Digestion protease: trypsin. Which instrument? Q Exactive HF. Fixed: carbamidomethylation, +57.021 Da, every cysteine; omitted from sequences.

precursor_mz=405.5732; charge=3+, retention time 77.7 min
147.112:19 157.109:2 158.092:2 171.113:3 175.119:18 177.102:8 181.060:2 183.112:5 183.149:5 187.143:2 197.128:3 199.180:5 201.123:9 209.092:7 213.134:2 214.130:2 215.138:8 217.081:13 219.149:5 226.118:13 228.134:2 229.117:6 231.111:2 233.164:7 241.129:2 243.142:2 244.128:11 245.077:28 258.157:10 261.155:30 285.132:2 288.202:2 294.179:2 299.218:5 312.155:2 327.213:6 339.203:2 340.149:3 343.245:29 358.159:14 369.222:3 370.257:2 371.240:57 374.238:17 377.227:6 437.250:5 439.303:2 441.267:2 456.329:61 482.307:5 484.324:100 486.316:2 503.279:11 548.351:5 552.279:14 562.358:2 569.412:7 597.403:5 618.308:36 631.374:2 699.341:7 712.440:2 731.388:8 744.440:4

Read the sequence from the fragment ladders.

At charge 3+, a precursor m/z of 405.5732 gives a neutral mass of 1213.698 Da.

With water plus a proton (19.018) as the starting point, the y ladder from the C-terminus reads:
y1 147.112: +128.094 = K
y2 261.155: +114.043 = N
y3 374.238: +113.083 = L/I
y4 503.279: +129.041 = E
y5 618.308: +115.029 = D
y6 731.388: +113.080 = L/I
MH+ minus the last y ion: 483.32 = a stretch that the mass alone does not identify

Series: b; read from: N-terminus; start: a proton (1.007):
b2 258.157: +257.150 = perhaps E + K, or R + T (order unknown)
b3 371.240: +113.083 = L/I
b4 484.324: +113.084 = L/I
b5 597.403: +113.079 = L/I
b6 712.440: +115.037 = D

Partial sequence: [257.150]LLLDELNK. L stands for leucine or isoleucine, which have the same mass.

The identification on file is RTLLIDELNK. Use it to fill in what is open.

RT weighs 257.149, for the gap of 257.150.
The whole peptide comes to 1213.703 Da, against 1213.698 measured.

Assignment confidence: near certain
Peaks accounted for: 147.112: y1 | 187.143: internal TL-CO | 197.128: internal TL-H2O | 201.123: internal ID-CO | 215.138: internal TL | 217.081: internal DE-CO | 228.134: internal LN | 229.117: internal ID | 241.129: b2-NH3 | 243.142: y4-H2O 2+ | 244.128: y2-NH3 | 245.077: internal DE | 258.157: b2 | 261.155: y2 | 340.149: internal IDE-H2O | 343.245: a3 | 358.159: internal IDE | 371.240: b3 | 374.238: y3 | 456.329: a4 | 484.324: b4 | 503.279: y4 | 569.412: a5 | 597.403: b5 | 618.308: y5 | 712.440: b6 | 731.388: y6